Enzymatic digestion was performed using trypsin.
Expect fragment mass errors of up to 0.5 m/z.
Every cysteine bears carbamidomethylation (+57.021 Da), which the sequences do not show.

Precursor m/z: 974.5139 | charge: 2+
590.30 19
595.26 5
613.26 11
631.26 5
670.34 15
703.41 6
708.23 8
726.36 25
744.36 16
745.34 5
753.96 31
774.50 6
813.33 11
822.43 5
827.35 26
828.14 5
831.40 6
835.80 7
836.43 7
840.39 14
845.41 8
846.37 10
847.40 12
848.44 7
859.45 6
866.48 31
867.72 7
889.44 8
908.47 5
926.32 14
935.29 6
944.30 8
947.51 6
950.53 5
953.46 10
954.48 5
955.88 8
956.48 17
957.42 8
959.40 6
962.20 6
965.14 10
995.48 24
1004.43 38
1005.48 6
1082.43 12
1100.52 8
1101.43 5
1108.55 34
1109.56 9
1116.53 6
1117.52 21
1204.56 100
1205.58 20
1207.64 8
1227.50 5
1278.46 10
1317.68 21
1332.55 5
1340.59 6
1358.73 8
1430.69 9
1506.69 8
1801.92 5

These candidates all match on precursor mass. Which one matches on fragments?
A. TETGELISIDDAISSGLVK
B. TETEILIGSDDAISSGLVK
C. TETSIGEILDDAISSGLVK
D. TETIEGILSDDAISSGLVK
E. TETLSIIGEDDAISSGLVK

A, i.e. TETGELISIDDAISSGLVK. Matching the b and y ions to the spectrum gives 16 for A, 11 for B, 11 for C, 13 for D and 9 for E.

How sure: 99%
What each peak is: y6 590.30; b6-H2O 613.26; b6 631.26; y7 703.41; b7-H2O 726.36; b7 744.36; b7 M+1 745.34; y8 774.50; b8-H2O 813.33; b8 831.40; y17^2+ 859.45; y9 889.44; b9 944.30; y10 1004.43; y10 M+1 1005.48; y11-NH3 1100.52; y11-NH3 M+1 1101.43; y11 1117.52; y12 1204.56; y12 M+1 1205.58; b12-H2O 1227.50; y13 1317.68; b13-H2O 1340.59; b13 1358.73; y14 1430.69; b18 1801.92